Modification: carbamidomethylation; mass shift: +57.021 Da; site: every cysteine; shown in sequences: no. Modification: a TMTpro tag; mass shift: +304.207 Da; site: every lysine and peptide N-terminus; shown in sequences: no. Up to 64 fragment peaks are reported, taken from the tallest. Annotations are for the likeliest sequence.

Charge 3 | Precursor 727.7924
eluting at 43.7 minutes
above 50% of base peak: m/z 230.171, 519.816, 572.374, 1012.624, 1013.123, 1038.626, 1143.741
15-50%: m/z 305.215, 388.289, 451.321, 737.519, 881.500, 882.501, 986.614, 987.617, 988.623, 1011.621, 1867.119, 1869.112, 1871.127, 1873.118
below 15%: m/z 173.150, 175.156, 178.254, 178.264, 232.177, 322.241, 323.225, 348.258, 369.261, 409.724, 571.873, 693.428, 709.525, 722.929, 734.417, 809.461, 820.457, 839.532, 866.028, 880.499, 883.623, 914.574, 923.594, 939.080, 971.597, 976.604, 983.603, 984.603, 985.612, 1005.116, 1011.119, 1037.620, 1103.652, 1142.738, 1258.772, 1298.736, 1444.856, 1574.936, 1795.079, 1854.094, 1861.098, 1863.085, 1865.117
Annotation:
m/z 451.32: y1
m/z 883.62: y2
m/z 1143.74: y4
m/z 572.37: y4²⁺
m/z 1258.77: y5
m/z 1444.86: y6
m/z 722.93: y6²⁺
m/z 737.52: b1
m/z 369.26: b1²⁺
m/z 923.59: b2
m/z 1038.63: b3
m/z 519.82: b3²⁺
m/z 1298.74: b5
m/z 866.03: b6²⁺
m/z 709.53: a1
m/z 693.43: PYK internal
m/z 305.22: cleaved tag
Rank 1: KWDPYKK
Match probability: 0.99
Modifications: only the fixed ones | Mass error: +4.1 ppm | Cleavages seen: 5 of 6 | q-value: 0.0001 | Protein match: Fibrinogen beta chain (Fgb, Q8K0E8) | Measured neutral mass: 2180.355 Da | Order taken from the database: P4-Y5

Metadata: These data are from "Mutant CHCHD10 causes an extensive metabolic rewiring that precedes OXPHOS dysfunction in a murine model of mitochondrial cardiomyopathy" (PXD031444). The sample derives from Mus musculus. Sample conditions: material: heart. Peptides were produced with trypsin as the protease. Instrument: Orbitrap Fusion Lumos (fragmentation by HCD).